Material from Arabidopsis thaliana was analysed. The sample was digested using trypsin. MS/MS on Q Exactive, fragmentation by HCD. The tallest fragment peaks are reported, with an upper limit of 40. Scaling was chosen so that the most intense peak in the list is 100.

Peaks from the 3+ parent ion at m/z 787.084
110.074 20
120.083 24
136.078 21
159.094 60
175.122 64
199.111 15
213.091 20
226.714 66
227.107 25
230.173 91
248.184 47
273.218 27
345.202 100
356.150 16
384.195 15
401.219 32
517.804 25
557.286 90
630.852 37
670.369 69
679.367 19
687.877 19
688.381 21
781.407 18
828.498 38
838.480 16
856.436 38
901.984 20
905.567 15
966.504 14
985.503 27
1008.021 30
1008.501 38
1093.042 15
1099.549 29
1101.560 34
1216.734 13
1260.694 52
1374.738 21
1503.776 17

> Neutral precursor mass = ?
2358.230 Da, where the mass equals 3 times (m/z − 1.00728).

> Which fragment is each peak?
120.083 -> Imm-F, 159.094 -> Imm-W, 175.122 -> y1, 199.111 -> internal PE-CO, 213.091 -> internal PD, 227.107 -> internal PE, 230.173 -> tag ion, 345.202 -> b1, 356.150 -> internal PEE, 384.195 -> y3-NH3, 401.219 -> y3, 517.804 -> y6++, 557.286 -> b3, 630.852 -> y8++, 670.369 -> b4, 679.367 -> y9-NH3++, 687.877 -> y9++, 688.381 -> y9++ isotope, 781.407 -> parent-NH3+++, 901.984 -> y12++, 905.567 -> y5, 985.503 -> b6, 1008.021 -> y14++, 1099.549 -> b7, 1260.694 -> y8, 1374.738 -> y9, 1503.776 -> y10

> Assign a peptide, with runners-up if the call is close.
[TMT6plex]-DPDLWENPEEFK[TMT6plex]PER
How sure: 99%

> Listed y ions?
y1, y3, y5, y6, y8, y9, y10, y12 and y14.

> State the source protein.
Cytochrome P450 71B23 (CYP71B23, Q9LTM0), residues 404 to 418; the same sequence is also encoded elsewhere (other genes: 2).

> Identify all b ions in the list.
b1, b3, b4, b6 and b7.